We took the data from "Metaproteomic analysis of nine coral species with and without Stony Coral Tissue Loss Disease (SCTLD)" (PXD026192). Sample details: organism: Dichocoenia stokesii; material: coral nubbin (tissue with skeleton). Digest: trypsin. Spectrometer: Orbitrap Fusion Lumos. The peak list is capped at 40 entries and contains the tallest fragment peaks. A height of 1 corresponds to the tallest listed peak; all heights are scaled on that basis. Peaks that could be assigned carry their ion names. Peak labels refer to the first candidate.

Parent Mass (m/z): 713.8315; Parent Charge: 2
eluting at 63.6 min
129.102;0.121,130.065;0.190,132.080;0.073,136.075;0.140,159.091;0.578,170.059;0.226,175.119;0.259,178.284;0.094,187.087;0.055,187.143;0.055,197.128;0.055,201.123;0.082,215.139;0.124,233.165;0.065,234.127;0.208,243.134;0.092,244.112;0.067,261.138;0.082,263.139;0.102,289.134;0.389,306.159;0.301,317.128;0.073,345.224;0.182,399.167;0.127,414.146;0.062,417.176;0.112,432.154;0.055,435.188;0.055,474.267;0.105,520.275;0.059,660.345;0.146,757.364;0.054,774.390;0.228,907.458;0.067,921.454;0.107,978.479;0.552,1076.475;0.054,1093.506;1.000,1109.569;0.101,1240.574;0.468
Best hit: not identified
Observed mass: 1425.648 Da